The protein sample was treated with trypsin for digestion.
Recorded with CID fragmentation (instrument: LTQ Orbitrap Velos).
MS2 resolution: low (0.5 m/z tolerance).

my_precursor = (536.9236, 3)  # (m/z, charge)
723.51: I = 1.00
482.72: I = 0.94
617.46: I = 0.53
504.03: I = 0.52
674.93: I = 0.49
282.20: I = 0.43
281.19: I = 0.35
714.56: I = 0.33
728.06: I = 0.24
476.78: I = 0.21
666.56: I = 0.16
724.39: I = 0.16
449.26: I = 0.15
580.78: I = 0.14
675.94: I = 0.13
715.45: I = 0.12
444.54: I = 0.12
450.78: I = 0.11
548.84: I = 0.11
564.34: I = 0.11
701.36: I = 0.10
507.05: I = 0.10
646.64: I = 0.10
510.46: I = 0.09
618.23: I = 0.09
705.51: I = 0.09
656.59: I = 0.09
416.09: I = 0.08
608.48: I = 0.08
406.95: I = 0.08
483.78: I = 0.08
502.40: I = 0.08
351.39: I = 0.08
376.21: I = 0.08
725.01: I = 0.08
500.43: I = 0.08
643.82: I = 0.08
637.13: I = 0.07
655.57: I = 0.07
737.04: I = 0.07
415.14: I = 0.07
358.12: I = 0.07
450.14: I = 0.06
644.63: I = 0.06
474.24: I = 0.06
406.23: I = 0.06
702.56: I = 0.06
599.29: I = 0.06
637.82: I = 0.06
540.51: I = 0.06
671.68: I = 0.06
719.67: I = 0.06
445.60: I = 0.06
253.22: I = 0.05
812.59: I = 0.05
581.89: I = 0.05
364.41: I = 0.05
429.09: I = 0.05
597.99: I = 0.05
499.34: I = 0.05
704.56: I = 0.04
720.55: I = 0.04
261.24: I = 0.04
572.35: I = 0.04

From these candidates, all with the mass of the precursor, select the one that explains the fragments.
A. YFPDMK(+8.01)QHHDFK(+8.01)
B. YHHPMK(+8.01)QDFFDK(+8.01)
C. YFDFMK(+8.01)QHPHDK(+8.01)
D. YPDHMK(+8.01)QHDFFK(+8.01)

Final answer: D, YPDHMK(+8.01)QHDFFK(+8.01).

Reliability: confident
Peak assignments:
| m/z | ion |
|---|---|
| 449.26 | y3 |
| 564.34 | y4 |
| 701.36 | y5 |
| 548.84 | y8²⁺ |
| 617.46 | y9²⁺ |
| 674.93 | y10²⁺ |
| 723.51 | y11²⁺ |
| 482.72 | y11³⁺ |
| 261.24 | b2 |
| 376.21 | b3 |
| 580.78 | b9²⁺ |
| 728.06 | b11²⁺ |
| 608.48 | y9-H2O²⁺ |
| 358.12 | b3-H2O |